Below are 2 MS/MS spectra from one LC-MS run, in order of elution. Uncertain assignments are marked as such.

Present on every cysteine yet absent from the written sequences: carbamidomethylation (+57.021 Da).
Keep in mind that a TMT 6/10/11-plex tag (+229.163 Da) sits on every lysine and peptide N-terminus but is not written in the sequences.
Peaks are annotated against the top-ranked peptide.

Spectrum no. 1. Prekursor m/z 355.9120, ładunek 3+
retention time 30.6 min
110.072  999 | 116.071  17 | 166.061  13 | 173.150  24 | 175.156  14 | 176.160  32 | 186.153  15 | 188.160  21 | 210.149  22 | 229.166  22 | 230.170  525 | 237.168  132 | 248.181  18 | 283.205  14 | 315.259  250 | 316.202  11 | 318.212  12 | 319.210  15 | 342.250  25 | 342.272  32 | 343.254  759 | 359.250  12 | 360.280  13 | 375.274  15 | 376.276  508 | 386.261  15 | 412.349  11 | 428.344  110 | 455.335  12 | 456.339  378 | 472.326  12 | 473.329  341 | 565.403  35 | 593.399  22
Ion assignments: nothing assigned
Top candidate: no peptide assigned
Measured neutral mass: 1064.714 Da

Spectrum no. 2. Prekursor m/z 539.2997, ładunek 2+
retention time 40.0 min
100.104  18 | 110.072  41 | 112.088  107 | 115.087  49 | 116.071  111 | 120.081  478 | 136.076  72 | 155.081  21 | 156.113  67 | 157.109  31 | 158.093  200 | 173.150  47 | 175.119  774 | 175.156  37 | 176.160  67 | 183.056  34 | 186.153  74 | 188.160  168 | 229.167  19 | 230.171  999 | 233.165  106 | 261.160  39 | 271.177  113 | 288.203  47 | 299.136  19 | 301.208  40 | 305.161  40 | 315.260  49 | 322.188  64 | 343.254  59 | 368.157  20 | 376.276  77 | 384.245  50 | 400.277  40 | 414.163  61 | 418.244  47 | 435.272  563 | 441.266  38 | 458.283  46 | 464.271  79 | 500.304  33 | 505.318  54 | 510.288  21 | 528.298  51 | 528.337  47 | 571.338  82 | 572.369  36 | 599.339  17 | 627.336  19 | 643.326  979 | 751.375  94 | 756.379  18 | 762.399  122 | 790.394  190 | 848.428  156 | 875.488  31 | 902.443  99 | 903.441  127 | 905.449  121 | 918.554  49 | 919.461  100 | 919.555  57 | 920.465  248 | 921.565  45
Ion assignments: nothing assigned
Top candidate: none found
Measured neutral mass: 1076.585 Da

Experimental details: Sample origin: Mus musculus. Sample conditions: material: skeletal muscle. Protease for the digest: trypsin. Run on Q Exactive HF.